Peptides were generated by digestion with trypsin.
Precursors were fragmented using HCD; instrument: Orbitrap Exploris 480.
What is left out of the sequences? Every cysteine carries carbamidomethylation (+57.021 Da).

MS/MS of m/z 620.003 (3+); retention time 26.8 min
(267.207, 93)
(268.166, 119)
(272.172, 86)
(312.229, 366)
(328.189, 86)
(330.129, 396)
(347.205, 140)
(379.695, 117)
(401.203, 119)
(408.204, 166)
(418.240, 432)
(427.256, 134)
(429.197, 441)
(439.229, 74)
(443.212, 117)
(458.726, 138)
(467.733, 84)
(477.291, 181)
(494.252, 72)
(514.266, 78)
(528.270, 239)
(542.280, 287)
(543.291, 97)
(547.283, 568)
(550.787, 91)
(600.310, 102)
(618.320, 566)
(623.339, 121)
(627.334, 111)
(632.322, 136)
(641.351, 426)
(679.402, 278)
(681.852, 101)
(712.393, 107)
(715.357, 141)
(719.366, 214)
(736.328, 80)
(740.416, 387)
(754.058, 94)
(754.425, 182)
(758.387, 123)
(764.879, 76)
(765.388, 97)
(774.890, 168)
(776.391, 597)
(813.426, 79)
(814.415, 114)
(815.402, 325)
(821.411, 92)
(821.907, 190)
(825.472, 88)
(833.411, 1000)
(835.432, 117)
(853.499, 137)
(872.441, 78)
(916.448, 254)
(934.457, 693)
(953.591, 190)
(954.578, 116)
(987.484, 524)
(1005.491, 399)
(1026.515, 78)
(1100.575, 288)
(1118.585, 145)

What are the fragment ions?
m/z 312.229: b3
m/z 328.189: int. DVL
m/z 330.129: int. VDD
m/z 347.205: y3
m/z 379.695: y8-H2O++
m/z 408.204: y9-H2O++
m/z 418.240: y4
m/z 427.256: int. LVVD
m/z 429.197: int. VVDD
m/z 443.212: int. DDVL
m/z 458.726: y10-H2O++
m/z 467.733: y10++
m/z 494.252: y11-H2O++
m/z 547.283: y5
m/z 550.787: y12-H2O++
m/z 600.310: y6-H2O
m/z 618.320: y6
m/z 623.339: b6-H2O
m/z 641.351: b6
m/z 715.357: y15-H2O++
m/z 719.366: y7
m/z 740.416: b7
m/z 758.387: y8-H2O
m/z 764.879: y16-H2O++
m/z 765.388: y16-H2O++ isotope
m/z 776.391: y8
m/z 814.415: y17-H2O++
m/z 815.402: y9-H2O
m/z 833.411: y9
m/z 853.499: b8
m/z 916.448: y10-H2O
m/z 934.457: y10
m/z 987.484: y11-H2O
m/z 1005.491: y11
m/z 1100.575: y12-H2O
m/z 1118.585: y12

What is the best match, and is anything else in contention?
VLVVDDVLATGGTAEATAR, probability 99%

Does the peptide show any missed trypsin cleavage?
None were missed.

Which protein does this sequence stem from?
Adenine phosphoribosyltransferase (apt, Q1D1H1), residues 128 to 146.

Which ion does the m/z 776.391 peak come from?
The peak at m/z 776.391 comes from y8, that is, the last 8 residues (GTAEATAR), charge 1+.